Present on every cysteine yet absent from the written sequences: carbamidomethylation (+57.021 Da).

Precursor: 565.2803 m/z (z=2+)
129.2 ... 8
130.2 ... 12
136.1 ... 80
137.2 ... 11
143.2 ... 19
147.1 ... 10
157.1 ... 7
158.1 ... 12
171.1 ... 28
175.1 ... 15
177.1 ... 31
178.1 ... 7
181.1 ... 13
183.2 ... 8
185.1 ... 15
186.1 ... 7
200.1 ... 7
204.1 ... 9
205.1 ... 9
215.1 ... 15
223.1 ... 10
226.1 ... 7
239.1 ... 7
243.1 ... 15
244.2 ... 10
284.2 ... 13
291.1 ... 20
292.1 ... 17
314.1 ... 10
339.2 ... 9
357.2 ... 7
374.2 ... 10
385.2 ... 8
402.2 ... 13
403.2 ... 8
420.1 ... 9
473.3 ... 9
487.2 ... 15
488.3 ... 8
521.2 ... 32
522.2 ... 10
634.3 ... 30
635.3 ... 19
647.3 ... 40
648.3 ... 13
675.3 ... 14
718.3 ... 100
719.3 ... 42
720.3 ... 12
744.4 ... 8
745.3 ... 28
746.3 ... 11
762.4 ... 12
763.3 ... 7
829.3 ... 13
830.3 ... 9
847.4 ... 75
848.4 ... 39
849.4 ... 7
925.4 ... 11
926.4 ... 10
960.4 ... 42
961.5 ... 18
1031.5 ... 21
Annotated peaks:
* 136.1 = Imm-Y
* 147.1 = y1
* 177.1 = a2
* 204.1 = y2
* 291.1 = y3
* 402.2 = y4-18
* 420.1 = y4
* 521.2 = y5
* 522.2 = y5 13C
* 634.3 = y6
* 744.4 = y7-18
* 745.3 = y7-17
* 746.3 = y7-17 13C
* 762.4 = y7
* 763.3 = y7 13C
* 925.4 = y8
Possible identities:
  GFYQITESGK	0.99
Modifications: none | Formula: C51H76N12O17 | Error: +0.8 ppm | Bond coverage: 8 of 9 | Neutral mass: 1128.546 Da

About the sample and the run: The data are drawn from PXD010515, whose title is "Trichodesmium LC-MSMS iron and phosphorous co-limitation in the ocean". The sample was prepared from Trichodesmium erythraeum IMS101. The sample: strain: IMS101. For digestion, trypsin was used. Instrument of acquisition: Orbitrap Fusion. MS2 resolution: low (0.5 m/z tolerance).